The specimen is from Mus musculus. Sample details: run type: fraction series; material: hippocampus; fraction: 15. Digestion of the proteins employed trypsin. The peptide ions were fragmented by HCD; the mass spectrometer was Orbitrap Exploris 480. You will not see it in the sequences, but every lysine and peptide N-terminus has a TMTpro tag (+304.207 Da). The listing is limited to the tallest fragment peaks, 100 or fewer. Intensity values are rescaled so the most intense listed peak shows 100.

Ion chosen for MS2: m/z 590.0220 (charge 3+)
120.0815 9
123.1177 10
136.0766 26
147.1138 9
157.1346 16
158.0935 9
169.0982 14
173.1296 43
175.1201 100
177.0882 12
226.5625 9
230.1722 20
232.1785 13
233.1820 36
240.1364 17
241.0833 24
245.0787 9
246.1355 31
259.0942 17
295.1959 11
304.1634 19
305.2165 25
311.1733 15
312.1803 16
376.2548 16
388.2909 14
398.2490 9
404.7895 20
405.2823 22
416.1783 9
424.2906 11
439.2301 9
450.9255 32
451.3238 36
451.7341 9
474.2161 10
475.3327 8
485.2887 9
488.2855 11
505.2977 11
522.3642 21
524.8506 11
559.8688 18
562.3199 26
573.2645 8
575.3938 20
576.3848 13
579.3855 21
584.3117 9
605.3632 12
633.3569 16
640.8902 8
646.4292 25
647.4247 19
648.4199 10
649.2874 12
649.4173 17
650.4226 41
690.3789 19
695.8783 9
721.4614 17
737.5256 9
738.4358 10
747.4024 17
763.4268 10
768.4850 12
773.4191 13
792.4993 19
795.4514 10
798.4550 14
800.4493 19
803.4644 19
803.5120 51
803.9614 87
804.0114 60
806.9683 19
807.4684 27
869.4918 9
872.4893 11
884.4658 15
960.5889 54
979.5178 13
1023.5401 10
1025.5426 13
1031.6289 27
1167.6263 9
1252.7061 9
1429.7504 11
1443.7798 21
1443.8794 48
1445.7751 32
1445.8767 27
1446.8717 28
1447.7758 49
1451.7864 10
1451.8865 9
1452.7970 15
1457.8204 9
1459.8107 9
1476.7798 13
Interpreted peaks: y1 at 175.1201 | y2 at 304.1634 | y4 at 488.2855 | y7 at 747.4024 | y8 at 884.4658 | b5++ at 605.3632 | b6++ at 640.8902 | y1-NH3 at 158.0935 | b8-H2O at 1446.8717 | a1 at 424.2906 | Imm-F at 120.0815 | intact tag at 305.2165
Ranked matches:
1. FKHTSAALER [90%]
Modifications: only the fixed ones | Elemental formula: C67[13C]14H132N18[15N]4O21 | Error: +8.7 ppm | Bonds covered: 6 of 9 | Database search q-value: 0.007 | Source protein: Phosphatase and actin regulator 1 (Phactr1, Q2M3X8) | Protein positions: 133-142 | Organism: Mus musculus | Precursor neutral mass: 1767.044 Da | Order not fixed by the main ion series: F1-K2, T4-S5, A7-L8